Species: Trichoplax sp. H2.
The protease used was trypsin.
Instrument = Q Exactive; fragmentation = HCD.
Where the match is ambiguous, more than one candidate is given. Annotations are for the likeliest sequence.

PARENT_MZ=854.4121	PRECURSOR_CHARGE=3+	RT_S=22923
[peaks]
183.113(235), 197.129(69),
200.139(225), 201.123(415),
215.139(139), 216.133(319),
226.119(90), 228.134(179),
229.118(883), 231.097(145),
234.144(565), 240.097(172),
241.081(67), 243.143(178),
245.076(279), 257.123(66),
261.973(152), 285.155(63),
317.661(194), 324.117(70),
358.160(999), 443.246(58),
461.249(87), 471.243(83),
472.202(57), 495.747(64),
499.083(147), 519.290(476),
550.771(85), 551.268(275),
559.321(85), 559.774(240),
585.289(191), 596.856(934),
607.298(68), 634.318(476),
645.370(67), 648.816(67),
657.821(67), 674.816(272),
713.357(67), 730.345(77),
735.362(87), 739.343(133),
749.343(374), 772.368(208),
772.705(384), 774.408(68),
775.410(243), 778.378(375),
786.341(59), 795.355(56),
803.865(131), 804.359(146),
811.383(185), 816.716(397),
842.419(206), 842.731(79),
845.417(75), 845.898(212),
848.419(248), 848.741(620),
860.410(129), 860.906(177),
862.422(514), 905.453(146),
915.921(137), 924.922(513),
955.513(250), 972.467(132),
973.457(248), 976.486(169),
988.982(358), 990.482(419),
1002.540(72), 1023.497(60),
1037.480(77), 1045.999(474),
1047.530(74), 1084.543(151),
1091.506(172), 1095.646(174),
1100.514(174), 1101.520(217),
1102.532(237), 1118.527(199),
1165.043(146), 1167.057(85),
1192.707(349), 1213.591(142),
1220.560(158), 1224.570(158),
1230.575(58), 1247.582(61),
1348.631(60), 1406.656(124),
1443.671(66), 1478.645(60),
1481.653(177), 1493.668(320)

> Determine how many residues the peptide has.
The peptide has 21 residues.

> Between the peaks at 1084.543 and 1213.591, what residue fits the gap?
For a gap of 129.048, the match is glutamate (E), with residue mass 129.043.

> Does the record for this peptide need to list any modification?
None.

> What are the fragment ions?
| m/z | ion |
|---|---|
| 200.14 | internal LN-CO |
| 201.12 | a2 |
| 216.13 | y2-H2O |
| 228.13 | internal LN |
| 229.12 | b2 |
| 231.10 | internal ET |
| 234.14 | y2 |
| 243.14 | internal NK |
| 245.08 | internal DE |
| 257.12 | internal QQ |
| 317.66 | y5 2+ |
| 358.16 | b3 |
| 443.25 | a4 |
| 471.24 | b4 |
| 472.20 | internal DELN |
| 495.75 | y8 2+ |
| 519.29 | y4 |
| 550.77 | y9-H2O 2+ |
| 551.27 | y9-NH3 2+ |
| 559.77 | y9 2+ |
| 585.29 | b5 |
| 607.30 | b10 2+ |
| 634.32 | y5 |
| 648.82 | b11-H2O 2+ |
| 657.82 | b11 2+ |
| 674.82 | y11 2+ |
| 730.35 | y12-H2O 2+ |
| 735.36 | y18 3+ |
| 739.34 | y12 2+ |
| 749.34 | y6 |
| 778.38 | y19 3+ |
| 795.36 | y13-NH3 2+ |
| 803.87 | y13 2+ |
| 804.36 | y13 2+ isotope |
| 816.72 | y20 3+ |
| 842.42 | b7 |
| 848.42 | p-H2O 3+ |
| 848.74 | p-NH3 3+ |
| 860.41 | y14 2+ |
| 860.91 | y14 2+ isotope |
| 862.42 | y7 |
| 915.92 | y15-H2O 2+ |
| 924.92 | y15 2+ |
| 955.51 | b8 |
| 972.47 | y8-H2O |
| 973.46 | y8-NH3 |
| 988.98 | y16 2+ |
| 990.48 | y8 |
| 1037.48 | y17-NH3 2+ |
| 1046.00 | y17 2+ |
| 1084.54 | b9 |
| 1091.51 | b18-NH3 2+ |
| 1100.51 | y9-H2O |
| 1101.52 | y9-NH3 |
| 1102.53 | y18 2+ |
| 1118.53 | y9 |
| 1167.06 | y19 2+ |
| 1213.59 | b10 |
| 1224.57 | y20 2+ |
| 1230.58 | y10-NH3 |
| 1247.58 | y10 |
| 1348.63 | y11 |
| 1443.67 | b12 |

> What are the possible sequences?
#1 IDELNKEIEETEQQLDDRESK, 99%
Likely co-fragmented peptide: SKSWEDAMEAITGQR [z=2] - y4 461.25, y6 645.37, y7 774.41, y8 905.45, y9 976.49, y11 1220.56, y13 1493.67